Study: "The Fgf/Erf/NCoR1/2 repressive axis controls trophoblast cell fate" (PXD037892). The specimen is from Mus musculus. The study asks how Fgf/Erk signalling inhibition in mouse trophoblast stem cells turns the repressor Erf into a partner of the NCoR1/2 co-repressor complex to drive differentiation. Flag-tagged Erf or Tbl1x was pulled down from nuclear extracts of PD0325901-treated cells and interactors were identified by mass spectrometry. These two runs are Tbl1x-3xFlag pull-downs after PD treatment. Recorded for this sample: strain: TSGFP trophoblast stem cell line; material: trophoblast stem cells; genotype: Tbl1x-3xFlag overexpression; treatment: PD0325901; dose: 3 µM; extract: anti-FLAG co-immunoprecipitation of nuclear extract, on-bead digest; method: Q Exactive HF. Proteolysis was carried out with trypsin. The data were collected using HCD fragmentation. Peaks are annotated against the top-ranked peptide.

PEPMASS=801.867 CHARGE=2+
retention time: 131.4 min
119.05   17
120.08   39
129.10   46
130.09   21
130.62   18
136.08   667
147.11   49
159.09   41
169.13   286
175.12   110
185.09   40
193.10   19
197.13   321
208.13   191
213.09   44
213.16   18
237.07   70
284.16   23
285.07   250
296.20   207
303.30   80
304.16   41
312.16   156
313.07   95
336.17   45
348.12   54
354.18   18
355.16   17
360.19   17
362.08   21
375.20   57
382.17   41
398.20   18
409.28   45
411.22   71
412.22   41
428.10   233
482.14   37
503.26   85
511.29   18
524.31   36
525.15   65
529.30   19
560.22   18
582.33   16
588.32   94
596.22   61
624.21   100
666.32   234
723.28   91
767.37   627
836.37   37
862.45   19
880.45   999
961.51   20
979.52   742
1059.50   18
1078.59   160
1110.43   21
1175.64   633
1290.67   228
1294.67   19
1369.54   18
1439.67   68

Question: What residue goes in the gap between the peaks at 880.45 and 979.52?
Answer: The difference is 99.07, which corresponds to valine (V), residue mass 99.07.

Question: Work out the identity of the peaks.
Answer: 136.08 = Imm-Y, 169.13 = internal-PV-28, 175.12 = y(1), 185.09 = internal-DP-28, 197.13 = internal-PV, 213.09 = internal-DP, 213.16 = internal-VL, 285.07 = a(2), 296.20 = internal-PVV, 304.16 = y(2), 312.16 = internal-DPV, 313.07 = b(2), 362.08 = internal-C(mmts)DP, 375.20 = y(3), 409.28 = internal-PVVL, 411.22 = internal-DPVV, 428.10 = b(3), 503.26 = y(4), 525.15 = b(4), 588.32 = y(10)(2+), 596.22 = a(5), 624.21 = b(5), 666.32 = y(5), 723.28 = b(6), 767.37 = y(6), 836.37 = b(7), 862.45 = y(7)-18, 880.45 = y(7), 961.51 = y(8)-18, 979.52 = y(8), 1078.59 = y(9), 1175.64 = y(10), 1290.67 = y(11), 1439.67 = y(12)

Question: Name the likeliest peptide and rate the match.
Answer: YC(mmts)DPVVLTYQAER 0.99

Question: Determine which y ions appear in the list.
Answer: y1, y2, y3, y4, y5, y6, y7, y8, y9, y10, y11 and y12.

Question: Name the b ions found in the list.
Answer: b2, b3, b4, b5, b6 and b7.